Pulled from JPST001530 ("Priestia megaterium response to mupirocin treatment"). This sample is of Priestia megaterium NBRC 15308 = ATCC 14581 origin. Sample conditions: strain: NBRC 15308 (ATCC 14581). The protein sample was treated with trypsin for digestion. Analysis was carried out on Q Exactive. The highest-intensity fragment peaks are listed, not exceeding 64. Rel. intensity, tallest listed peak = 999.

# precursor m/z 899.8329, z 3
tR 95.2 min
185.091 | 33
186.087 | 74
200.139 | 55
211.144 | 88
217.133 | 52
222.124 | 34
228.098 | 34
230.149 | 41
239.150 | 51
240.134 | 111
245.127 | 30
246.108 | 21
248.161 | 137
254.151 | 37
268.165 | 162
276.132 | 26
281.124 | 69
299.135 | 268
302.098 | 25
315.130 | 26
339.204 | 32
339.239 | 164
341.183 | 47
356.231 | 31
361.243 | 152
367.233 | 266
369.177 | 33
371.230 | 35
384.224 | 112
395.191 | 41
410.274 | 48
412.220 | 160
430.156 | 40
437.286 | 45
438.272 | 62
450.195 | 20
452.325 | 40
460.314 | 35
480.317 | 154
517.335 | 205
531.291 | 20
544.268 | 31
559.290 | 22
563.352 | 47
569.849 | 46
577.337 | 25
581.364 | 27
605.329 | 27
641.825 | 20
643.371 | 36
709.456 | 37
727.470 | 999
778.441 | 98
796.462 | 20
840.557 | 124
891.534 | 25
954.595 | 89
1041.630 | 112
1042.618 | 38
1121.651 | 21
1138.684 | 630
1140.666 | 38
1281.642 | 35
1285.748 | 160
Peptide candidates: {"QKVVTSGLGQEDGIFPSNLPIGVITK": 0.90}
Mods: none
Chemical formula: C121H201N31O38
Theoretical neutral mass: 2696.4749 Da
Error: +0.7 ppm
Protein match: Cell shape-determining protein MreC (mreC, A0A0B6AQB9)
Position in protein: 222-247
Taxon: Priestia megaterium
Precursor neutral mass: 2696.477 Da
Fragment matches:
185.091 | 33 int. PS
186.087 | 74 int. GQ
200.139 | 55 ?
211.144 | 88 int. LP
217.133 | 52 int. FP-CO
222.124 | 34 ?
228.098 | 34 int. TSG-H2O
230.149 | 41 y2-H2O
239.150 | 51 b2-H2O
240.134 | 111 b2-NH3
245.127 | 30 int. FP
246.108 | 21 int. TSG
248.161 | 137 y2
254.151 | 37 ?
268.165 | 162 int. PIG
276.132 | 26 ?
281.124 | 69 int. PSN-H2O
299.135 | 268 int. PSN
302.098 | 25 int. EDG
315.130 | 26 int. GQE
339.204 | 32 b3-NH3
339.239 | 164 ?
341.183 | 47 ?
356.231 | 31 b3
361.243 | 152 y3
367.233 | 266 int. PIGV
369.177 | 33 ?
371.230 | 35 int. GVIT
384.224 | 112 ?
395.191 | 41 ?
410.274 | 48 ?
412.220 | 160 int. PSNL
430.156 | 40 int. GQED
437.286 | 45 b4-H2O
438.272 | 62 b4-NH3
450.195 | 20 ?
452.325 | 40 ?
460.314 | 35 y4
480.317 | 154 int. PIGVI
517.335 | 205 y5
531.291 | 20 ?
544.268 | 31 ?
559.290 | 22 ?
563.352 | 47 ?
569.849 | 46 y11++
577.337 | 25 ?
581.364 | 27 int. PIGVIT
605.329 | 27 ?
641.825 | 20 b13-NH3++
643.371 | 36 b6
709.456 | 37 y7-H2O
727.470 | 999 y7
778.441 | 98 ?
796.462 | 20 b8-NH3
840.557 | 124 y8
891.534 | 25 ?
954.595 | 89 y9
1041.630 | 112 y10
1042.618 | 38 ?
1121.651 | 21 y11-NH3
1138.684 | 630 y11
1140.666 | 38 ?
1281.642 | 35 b13-H2O
1285.748 | 160 y12